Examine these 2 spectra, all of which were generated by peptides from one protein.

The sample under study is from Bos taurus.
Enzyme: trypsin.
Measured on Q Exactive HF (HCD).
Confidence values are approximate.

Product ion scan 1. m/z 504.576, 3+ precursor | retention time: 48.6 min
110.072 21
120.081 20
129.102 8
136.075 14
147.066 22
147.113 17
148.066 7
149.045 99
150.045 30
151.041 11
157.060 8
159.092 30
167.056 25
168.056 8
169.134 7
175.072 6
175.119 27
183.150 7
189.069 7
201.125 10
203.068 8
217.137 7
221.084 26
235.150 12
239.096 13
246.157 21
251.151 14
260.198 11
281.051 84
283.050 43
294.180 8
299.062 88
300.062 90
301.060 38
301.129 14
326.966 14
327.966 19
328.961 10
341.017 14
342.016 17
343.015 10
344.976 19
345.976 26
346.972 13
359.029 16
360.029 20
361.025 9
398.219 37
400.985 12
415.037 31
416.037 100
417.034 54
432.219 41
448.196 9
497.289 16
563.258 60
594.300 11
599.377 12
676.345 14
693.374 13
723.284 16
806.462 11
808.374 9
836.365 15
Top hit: YHFSMGLLMGEAR (very high, 99%)
Fragment matches: 563.258 [y5] | 432.219 [y4] | 175.119 [y1] | 246.157 [y2] | 110.072 [immonium H] | 120.081 [immonium F] | 723.284 [b6] | 836.365 [b7] | 136.075 [immonium Y] | 301.129 [b2] | 676.345 [y6] | 448.196 [b3] | 808.374 [a7]

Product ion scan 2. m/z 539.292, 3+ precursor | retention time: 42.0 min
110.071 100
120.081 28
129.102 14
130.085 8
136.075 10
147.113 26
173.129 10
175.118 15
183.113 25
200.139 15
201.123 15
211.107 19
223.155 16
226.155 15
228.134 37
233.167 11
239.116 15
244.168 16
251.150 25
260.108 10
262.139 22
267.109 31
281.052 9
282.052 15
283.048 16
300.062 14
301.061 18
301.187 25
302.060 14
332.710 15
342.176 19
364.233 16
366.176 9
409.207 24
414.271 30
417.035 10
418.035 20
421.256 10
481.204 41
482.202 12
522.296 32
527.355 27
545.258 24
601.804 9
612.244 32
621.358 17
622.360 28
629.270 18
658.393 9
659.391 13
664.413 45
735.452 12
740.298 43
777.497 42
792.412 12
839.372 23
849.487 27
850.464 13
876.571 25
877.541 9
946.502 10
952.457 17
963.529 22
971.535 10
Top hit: HEVDMQVLHLLGPK (very high, 99%)
Fragment matches: 110.071 [immonium H] | 664.413 [y6] | 740.298 [b6] | 777.497 [y7] | 481.204 [b4] | 612.244 [b5] | 267.109 [b2] | 414.271 [y4] | 527.355 [y5] | 147.113 [y1] | 251.150 [int LH] | 876.571 [y8] | 301.187 [y3] | 545.258 [b9^2+] | 839.372 [b7] | 952.457 [b8] | 244.168 [y2] | 223.155 [int LH-CO] | 364.233 [int LHL] | 239.116 [a2] | 332.710 [y6^2+] | 226.155 [y2-H2O] | 129.102 [y1-H2O] | 260.108 [int MQ] | 421.256 [int HLLG] | 601.804 [b10^2+] | 366.176 [b3] | 130.085 [y1-NH3]
Looks chimeric with: LNNLVLFDK, charge 2, m/z 538.31; its peaks: 228.134 [b2] | 262.139 [y2] | 342.176 [b3] | 409.207 [y3] | 522.296 [y4] | 621.358 [y5]

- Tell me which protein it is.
  Glutamine--tRNA ligase (QARS1, Q3MHH4).

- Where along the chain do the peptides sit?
  YHFSMGLLMGEAR (142-154), HEVDMQVLHLLGPK (167-180).

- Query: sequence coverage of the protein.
  3%, that is 27 of 775 residues.